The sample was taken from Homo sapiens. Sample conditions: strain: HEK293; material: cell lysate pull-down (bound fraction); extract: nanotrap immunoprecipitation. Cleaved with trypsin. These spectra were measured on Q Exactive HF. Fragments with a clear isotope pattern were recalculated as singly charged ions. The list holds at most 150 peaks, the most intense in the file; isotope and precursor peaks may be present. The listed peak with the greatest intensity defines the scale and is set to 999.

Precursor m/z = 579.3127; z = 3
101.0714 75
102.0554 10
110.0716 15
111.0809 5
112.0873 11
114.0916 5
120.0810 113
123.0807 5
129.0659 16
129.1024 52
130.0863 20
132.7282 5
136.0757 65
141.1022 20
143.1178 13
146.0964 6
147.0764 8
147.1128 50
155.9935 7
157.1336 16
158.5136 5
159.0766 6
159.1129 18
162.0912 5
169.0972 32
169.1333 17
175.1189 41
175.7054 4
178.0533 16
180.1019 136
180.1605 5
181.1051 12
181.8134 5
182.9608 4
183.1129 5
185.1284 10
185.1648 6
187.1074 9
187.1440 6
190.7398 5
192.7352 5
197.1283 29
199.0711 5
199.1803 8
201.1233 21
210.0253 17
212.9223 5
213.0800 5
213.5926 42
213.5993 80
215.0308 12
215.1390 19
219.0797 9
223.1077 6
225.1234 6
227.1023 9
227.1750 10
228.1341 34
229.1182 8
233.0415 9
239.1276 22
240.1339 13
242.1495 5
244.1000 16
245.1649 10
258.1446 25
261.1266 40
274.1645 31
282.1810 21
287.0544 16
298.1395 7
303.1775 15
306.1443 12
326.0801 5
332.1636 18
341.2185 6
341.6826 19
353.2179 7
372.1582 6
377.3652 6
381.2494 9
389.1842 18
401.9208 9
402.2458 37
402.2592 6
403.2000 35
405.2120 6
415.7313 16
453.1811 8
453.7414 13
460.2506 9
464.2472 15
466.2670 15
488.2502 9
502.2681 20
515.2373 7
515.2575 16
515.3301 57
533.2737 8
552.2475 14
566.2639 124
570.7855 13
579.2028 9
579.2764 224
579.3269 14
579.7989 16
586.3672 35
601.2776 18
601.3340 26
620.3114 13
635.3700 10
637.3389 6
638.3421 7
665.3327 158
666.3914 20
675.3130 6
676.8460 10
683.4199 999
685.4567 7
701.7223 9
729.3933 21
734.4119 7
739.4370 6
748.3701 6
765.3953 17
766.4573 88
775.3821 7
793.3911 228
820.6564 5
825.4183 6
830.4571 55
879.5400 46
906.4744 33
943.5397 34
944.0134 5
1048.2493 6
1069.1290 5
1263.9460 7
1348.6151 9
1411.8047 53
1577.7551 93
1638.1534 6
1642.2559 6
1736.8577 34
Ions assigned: y1 +R = 175.1189 | y2 +Q = 303.1775 | y3 +V = 402.2458 | y4 +L = 515.3301 | y5 +A = 586.3672 | y6 +P = 683.4199 | y7 +M[Oxidation] = 830.4571 | y7^2 = 415.7313 | y8 +L = 943.5397 | b2 +LM[Oxidation] = 261.1266 | b3 +A = 332.1636 | b4 +A = 403.2000 | b5 +Y = 566.2639 | b6 +V = 665.3327 | b7 +Q = 793.3911 | b8 +L = 906.4744 | y6-NH3 = 666.3914 | y7-CH4SO = 766.4573 | y8-CH4SO = 879.5400 | y13-CH4SO = 1411.8047 | b2-CH4SO = 197.1283 | b5-CH4SO = 502.2681 | b6-CH4SO = 601.3340 | b7-CH4SO = 729.3933 | b7-H2O = 775.3821 | a6 = 637.3389 | a7 = 765.3953 | int. PA-CO = 141.1022 | int. AL-CO = 157.1336 | int. PA = 169.0972 | int. AL = 185.1284 | int. M[Oxidation]A = 219.0797 | int. VQ = 228.1341 | int. QL = 242.1495 | int. PAL = 282.1810 | int. AAY = 306.1443 | int. VQL = 341.2185 | int. PALV = 381.2494 | int. QLM[Oxidation] = 389.1842 | int. AAYV = 405.2120 | int. M[Oxidation]AAY = 453.1811 | int. VQLM[Oxidation] = 488.2502 | imm Q = 101.0714 | imm R-NH3 = 112.0873 | imm Y = 136.0757
Best match: LM[Oxidation]AAYVQLM[Oxidation]PALVQR (99%)
PTMs: oxidation on M2 and oxidation on M9
Explained intensity: 61%
Protein: Mitochondrial import inner membrane translocase subunit Tim10 B (TIMM10B, Q9Y5J6)
Position in protein: 63-77
Precursor neutral mass: 1734.916 Da